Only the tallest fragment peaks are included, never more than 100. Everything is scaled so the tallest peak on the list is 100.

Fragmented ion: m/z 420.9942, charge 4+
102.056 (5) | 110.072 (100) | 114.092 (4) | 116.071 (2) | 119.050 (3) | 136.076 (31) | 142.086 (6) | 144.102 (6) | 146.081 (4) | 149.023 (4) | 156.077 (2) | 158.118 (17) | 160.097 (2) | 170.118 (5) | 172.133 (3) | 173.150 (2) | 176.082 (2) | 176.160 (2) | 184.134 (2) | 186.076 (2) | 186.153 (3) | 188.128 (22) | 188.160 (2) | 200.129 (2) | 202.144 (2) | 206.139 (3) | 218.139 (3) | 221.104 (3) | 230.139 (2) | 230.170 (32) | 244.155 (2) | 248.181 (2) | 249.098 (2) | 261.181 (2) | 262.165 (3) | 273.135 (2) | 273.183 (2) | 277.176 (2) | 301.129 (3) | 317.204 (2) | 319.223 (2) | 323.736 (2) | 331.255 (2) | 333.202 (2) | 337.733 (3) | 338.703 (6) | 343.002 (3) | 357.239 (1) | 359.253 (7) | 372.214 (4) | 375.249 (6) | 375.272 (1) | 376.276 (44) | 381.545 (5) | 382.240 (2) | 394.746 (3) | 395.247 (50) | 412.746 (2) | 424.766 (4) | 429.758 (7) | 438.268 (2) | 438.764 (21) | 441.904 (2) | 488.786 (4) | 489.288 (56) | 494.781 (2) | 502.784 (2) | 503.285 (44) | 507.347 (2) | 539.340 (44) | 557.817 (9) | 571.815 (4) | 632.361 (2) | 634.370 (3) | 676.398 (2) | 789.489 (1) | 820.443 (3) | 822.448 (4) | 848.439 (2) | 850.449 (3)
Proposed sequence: (+229.16)-SK(+229.16)DSEHYK(+229.16) (prob. 0.99)
Modified residues: a TMT 6/10/11-plex tag on the N-terminus, a TMT 6/10/11-plex tag on K2 and a TMT 6/10/11-plex tag on K8 | Molecular formula: C66[13C]12H124N15[15N]3O22 | Calculated mass: 1679.9451 Da | Mass error: +1.5 ppm | Intensity explained: 62% | Cleavages seen: 7 of 7 | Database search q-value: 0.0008 | Protein: Calsequestrin-1 (Casq1, O09165) | Position in protein: 188-195 | Taxon: Mus musculus
Matched peaks: [(102.056, "immonium E"), (110.072, "immonium H"), (136.076, "immonium Y"), (230.170, "whole tag"), (273.135, "int(HY-28)"), (301.129, "int(HY)"), (317.204, "b1"), (337.733, "b2^2"), (338.703, "y3^2"), (359.253, "y1-17"), (376.276, "y1"), (381.545, "b6^3"), (395.247, "b3^2"), (429.758, "b4-18^2"), (438.764, "b4^2"), (503.285, "b5^2"), (539.340, "y2"), (571.815, "b6^2"), (676.398, "y3"), (789.489, "b3")]

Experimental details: The sample comes from Mus musculus. Sample conditions: strain: C57BL/6 background; material: tibialis anterior muscle; health: mixed: healthy and Duchenne muscular dystrophy models; time: 80 weeks of age; multiplexed genotypes: wild type, mdx, mdx52 (3 mice each); fraction: IEF fraction 72. Digest: trypsin. Mass spectrometer: Q Exactive. Fragmentation method: HCD.